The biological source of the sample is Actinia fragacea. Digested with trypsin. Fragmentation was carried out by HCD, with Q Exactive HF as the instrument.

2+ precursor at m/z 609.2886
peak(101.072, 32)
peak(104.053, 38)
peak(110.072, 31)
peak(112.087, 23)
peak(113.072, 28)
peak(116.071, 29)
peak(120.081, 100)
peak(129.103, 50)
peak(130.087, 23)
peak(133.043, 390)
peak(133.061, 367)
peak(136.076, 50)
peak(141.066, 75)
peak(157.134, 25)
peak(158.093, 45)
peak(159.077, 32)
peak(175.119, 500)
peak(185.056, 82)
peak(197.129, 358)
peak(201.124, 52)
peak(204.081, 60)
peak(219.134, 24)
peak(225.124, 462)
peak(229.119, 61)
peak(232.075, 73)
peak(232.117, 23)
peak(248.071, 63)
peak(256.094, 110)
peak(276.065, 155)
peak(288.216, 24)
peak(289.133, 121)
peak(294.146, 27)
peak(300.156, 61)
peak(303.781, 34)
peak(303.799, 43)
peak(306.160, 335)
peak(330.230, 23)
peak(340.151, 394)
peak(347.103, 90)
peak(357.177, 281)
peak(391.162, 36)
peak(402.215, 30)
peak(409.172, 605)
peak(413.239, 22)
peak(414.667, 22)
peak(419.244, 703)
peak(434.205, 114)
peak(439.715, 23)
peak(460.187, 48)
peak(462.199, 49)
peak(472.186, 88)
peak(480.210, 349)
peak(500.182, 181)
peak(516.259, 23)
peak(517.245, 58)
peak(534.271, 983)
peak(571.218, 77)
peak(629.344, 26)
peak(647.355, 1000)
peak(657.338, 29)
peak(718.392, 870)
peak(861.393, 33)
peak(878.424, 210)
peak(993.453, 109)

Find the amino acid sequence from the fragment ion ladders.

The precursor at m/z 609.2886 with charge 2+ has a neutral mass of 1216.563 Da.

The y-ion series, read from the C-terminus, with a start of 19.018 (water plus a proton):
y1 175.119: +156.101 = R
y2 306.160: +131.041 = M
y3 419.244: +113.084 = L/I
y4 534.271: +115.027 = D
y5 647.355: +113.084 = L/I
y6 718.392: +71.037 = A
y7 878.424: +160.032 = C(+57.02)
y8 993.453: +115.029 = D
End of the y ladder to MH+: 224.12 = a stretch of undetermined residues

b ions read from the N-terminal end; the starting point is a proton (1.007):
b 225.124: +224.117 = a stretch of undetermined residues
b 340.151: +115.027 = D
b 500.182: +160.031 = C(+57.02)
b 571.218: +71.036 = A

That gives [224.117 Da]DC[Carbamidomethyl]ALDLMR; these steps do not settle the rest. Leu and Ile weigh the same, so both are written L.

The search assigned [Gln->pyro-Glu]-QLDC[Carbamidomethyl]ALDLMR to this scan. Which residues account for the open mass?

224.117 = [Gln->pyro-Glu]-QL (calculated 224.116)
Its calculated mass is 1216.558 Da, and the precursor gives 1216.563.

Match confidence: high, 99%
Fragment assignments:
y5: 647.36
y4: 534.27
y6: 718.39
y3: 419.24
y1: 175.12
b2: 225.12
b3: 340.15
C(cam) immonium: 133.04
a2: 197.13
y2: 306.16
y7: 878.42
b4: 500.18
internal DC[Carbamidomethyl]: 276.07
y2-17: 289.13
y8: 993.45
internal DC[Carbamidomethyl]A: 347.10
a4: 472.19
b5: 571.22
internal C[Carbamidomethyl]A: 232.08
internal DC[Carbamidomethyl]-28: 248.07
internal ALD: 300.16
internal LD: 229.12
internal C[Carbamidomethyl]A-28: 204.08
y4-17: 517.25
internal LD-28: 201.12
internal LDC[Carbamidomethyl]A: 460.19
y1-17: 158.09
M immonium: 104.05
y7-17: 861.39
Q immonium: 101.07
y3-17: 402.22
y5-18: 629.34
y7^2+: 439.72
R-17 immonium: 112.09
y4-18: 516.26
internal ALDL: 413.24